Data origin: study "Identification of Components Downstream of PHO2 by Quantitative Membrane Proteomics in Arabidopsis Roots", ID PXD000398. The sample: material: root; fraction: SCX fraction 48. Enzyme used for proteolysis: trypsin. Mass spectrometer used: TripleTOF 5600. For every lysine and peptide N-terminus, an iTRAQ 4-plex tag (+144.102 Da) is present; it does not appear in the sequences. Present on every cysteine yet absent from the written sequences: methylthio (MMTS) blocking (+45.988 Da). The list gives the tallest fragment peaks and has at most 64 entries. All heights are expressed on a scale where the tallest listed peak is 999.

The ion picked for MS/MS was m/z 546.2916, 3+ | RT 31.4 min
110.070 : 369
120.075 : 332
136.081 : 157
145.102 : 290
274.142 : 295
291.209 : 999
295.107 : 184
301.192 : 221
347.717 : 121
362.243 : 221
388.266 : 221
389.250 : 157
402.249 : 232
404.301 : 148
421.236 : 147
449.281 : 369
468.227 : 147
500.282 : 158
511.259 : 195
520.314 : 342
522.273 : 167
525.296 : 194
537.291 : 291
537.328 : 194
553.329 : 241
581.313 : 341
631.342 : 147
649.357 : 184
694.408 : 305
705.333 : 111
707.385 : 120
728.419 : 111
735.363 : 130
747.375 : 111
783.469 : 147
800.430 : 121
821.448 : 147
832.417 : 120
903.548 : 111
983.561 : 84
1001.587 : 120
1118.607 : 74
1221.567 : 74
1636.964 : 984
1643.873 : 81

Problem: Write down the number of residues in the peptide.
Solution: Its length is 12 residues.

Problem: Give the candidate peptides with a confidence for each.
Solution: EHGLIFM(ox)EASAK
Match confidence: 99%
Lower-ranked matches: none close

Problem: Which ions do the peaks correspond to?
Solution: 110.070 [immonium H], 291.209 [y1+], 362.243 [y2+], 421.236 [b6++], 449.281 [y3+], 468.227 [b3+], 520.314 [y4+], 581.313 [b4+], 631.342 [y5-H2O+], 649.357 [y5+], 694.408 [b5+]

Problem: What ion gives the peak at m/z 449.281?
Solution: m/z 449.281 = y3+; the last 3 residues (SAK), charge 1+.